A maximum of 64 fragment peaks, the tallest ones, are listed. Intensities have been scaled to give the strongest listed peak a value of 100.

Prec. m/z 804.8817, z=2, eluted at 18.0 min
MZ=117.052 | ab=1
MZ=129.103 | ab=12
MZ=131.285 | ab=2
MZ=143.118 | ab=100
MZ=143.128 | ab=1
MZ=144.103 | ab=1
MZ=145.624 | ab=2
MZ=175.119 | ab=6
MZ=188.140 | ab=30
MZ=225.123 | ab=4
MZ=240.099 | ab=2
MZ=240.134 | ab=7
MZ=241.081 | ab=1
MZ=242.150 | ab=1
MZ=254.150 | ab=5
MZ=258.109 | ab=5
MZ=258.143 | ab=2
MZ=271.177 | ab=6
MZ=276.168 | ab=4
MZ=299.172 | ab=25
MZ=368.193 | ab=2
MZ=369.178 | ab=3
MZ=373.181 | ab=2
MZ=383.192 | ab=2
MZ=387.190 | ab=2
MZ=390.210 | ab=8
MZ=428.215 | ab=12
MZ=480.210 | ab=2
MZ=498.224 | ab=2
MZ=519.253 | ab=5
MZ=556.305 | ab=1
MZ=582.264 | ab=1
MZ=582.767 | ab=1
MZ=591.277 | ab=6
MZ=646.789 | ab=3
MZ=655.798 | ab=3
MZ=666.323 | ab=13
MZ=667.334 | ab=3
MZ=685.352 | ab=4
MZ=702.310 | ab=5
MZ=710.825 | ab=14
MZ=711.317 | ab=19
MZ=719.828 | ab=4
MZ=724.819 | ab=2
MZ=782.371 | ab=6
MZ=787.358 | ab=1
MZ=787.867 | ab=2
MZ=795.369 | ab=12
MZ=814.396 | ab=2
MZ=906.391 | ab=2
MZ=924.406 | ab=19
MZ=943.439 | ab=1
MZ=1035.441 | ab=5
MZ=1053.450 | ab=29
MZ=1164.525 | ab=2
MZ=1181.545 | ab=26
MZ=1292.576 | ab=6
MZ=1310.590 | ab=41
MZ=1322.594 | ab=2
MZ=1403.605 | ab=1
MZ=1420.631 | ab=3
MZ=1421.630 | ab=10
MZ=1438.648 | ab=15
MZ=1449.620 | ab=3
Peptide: [+57.0215]-IQEKEEEFENTR - fair
Precursor neutral mass: 1607.749 Da
Assigned peaks: 143.118 a1; 175.119 y1; 240.099 int(QE-H2O); 240.134 int(EK-H2O); 258.109 int(QE); 258.143 int(EK); 271.177 a2; 276.168 y2; 299.172 b2; 369.178 int(EKE-H2O); 373.181 y3-NH3; 387.190 int(EKE); 390.210 y3; 428.215 b3; 519.253 y4; 556.305 b4; 582.767 y9-NH3 2+; 591.277 y9 2+; 646.789 y10-H2O 2+; 655.798 y10 2+; 666.323 y5; 685.352 b5; 710.825 y11-H2O 2+; 711.317 y11-NH3 2+; 719.828 y11 2+; 795.369 y6; 814.396 b6; 906.391 y7-H2O; 924.406 y7; 943.439 b7; 1035.441 y8-H2O; 1053.450 y8; 1164.525 y9-NH3; 1181.545 y9; 1292.576 y10-H2O; 1310.590 y10; 1420.631 y11-H2O; 1421.630 y11-NH3; 1438.648 y11

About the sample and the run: Sample details: material: dried whole insect powder. Peptides were produced with trypsin as the protease. The instrument was Q Exactive HF.